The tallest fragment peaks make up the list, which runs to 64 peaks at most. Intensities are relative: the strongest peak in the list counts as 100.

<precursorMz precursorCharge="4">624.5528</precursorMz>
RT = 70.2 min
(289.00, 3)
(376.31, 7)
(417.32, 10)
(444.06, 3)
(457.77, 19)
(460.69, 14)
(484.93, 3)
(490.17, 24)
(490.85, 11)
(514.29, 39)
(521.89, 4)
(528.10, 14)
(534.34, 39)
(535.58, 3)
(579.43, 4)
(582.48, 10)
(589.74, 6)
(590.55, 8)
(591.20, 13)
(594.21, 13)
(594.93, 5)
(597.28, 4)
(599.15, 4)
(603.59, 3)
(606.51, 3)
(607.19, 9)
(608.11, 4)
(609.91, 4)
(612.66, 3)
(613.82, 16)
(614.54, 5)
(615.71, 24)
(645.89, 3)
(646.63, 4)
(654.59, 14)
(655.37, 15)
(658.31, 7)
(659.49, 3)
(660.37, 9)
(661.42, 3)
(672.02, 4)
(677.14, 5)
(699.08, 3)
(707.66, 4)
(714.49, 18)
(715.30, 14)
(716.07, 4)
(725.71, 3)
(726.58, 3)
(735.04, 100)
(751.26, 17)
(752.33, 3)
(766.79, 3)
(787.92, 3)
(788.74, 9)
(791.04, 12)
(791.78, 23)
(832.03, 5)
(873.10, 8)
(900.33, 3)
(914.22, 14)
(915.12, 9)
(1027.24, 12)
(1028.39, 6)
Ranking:
1) (tmt)-YTQEYIC(cam)QIFSHC(cam)C(cam)K(tmt) - very high, 99%
PTMs: a TMT 6/10/11-plex tag on the N-terminus, carbamidomethylation on C7, carbamidomethylation on C13, carbamidomethylation on C14 and a TMT 6/10/11-plex tag on K15
Intensity explained: 64%
Bonds covered: 9 of 14
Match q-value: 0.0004
Species: Mus musculus
Stretches of unproven order: Y1-E4, C13-K15
Fragment assignments:
(289.00, 3) "?"
(376.31, 7) "?"
(417.32, 10) "y4²⁺"
(444.06, 3) "?"
(457.77, 19) "b5²⁺"
(460.69, 14) "y5²⁺"
(484.93, 3) "?"
(490.17, 24) "y9³⁺"
(490.85, 11) "?"
(514.29, 39) "b6²⁺"
(521.89, 4) "?"
(528.10, 14) "y10³⁺"
(534.34, 39) "y6²⁺"
(535.58, 3) "?"
(579.43, 4) "?"
(582.48, 10) "y11³⁺ or y7-NH3²⁺"
(589.74, 6) "?"
(590.55, 8) "?"
(591.20, 13) "y7²⁺"
(594.21, 13) "a3 or b7²⁺"
(594.93, 5) "?"
(597.28, 4) "?"
(599.15, 4) "?"
(603.59, 3) "?"
(606.51, 3) "?"
(607.19, 9) "?"
(608.11, 4) "?"
(609.91, 4) "?"
(612.66, 3) "?"
(613.82, 16) "?"
(614.54, 5) "?"
(615.71, 24) "?"
(645.89, 3) "?"
(646.63, 4) "?"
(654.59, 14) "y8²⁺"
(655.37, 15) "?"
(658.31, 7) "b8²⁺"
(659.49, 3) "?"
(660.37, 9) "?"
(661.42, 3) "?"
(672.02, 4) "?"
(677.14, 5) "?"
(699.08, 3) "?"
(707.66, 4) "?"
(714.49, 18) "b9²⁺"
(715.30, 14) "?"
(716.07, 4) "?"
(725.71, 3) "?"
(726.58, 3) "?"
(735.04, 100) "y9²⁺"
(751.26, 17) "b4"
(752.33, 3) "b4 M+1"
(766.79, 3) "?"
(787.92, 3) "?"
(788.74, 9) "b10²⁺"
(791.04, 12) "?"
(791.78, 23) "y10²⁺"
(832.03, 5) "?"
(873.10, 8) "?"
(900.33, 3) "b12²⁺"
(914.22, 14) "b5"
(915.12, 9) "b5 M+1"
(1027.24, 12) "b6"
(1028.39, 6) "b6 M+1"

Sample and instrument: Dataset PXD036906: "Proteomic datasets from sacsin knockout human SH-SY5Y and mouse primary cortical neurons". The sample was prepared from Mus musculus. Cleavage enzyme: trypsin. How were the ions fragmented? By CID. Expect fragment mass errors of up to 0.5 m/z.